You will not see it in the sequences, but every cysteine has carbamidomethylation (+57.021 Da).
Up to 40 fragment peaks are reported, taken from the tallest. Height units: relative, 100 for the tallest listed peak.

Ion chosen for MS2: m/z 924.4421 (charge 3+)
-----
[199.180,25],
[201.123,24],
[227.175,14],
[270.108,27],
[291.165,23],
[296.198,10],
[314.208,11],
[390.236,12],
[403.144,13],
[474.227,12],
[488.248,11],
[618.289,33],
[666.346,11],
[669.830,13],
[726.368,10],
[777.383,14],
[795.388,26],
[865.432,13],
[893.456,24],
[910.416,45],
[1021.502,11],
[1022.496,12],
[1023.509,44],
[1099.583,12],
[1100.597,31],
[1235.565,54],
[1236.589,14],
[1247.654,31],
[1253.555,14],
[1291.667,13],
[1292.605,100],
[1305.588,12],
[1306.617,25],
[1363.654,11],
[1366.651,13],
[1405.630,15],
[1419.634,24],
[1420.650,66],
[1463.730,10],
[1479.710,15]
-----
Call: DASEVEDHKIELIGPDIDEFEVGSK
P(correct): 0.90
Mods: none
Molecular formula: C120H187N29O46
Share of listed intensity explained: 54%
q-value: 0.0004
Order taken from the database: D1-E4, V5-E11, P15-D16, F20-E21, G23-K25
Peak labels: 1292.605: y12 | 1235.565: y11 | 910.416: y8 | 1023.509: y9 | 618.289: y11(2+) | 270.108: internal GPD | 795.388: y7 | 199.180: internal LI-28 | 291.165: y3 | 1479.710: b13 | 227.175: internal LI | 777.383: y7-18 | 1253.555: b11 | 403.144: b4 | 1366.651: b12 | 390.236: y4 | 666.346: y6

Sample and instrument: Enzyme: trypsin. The experiment used Q Exactive HF as its mass spectrometer.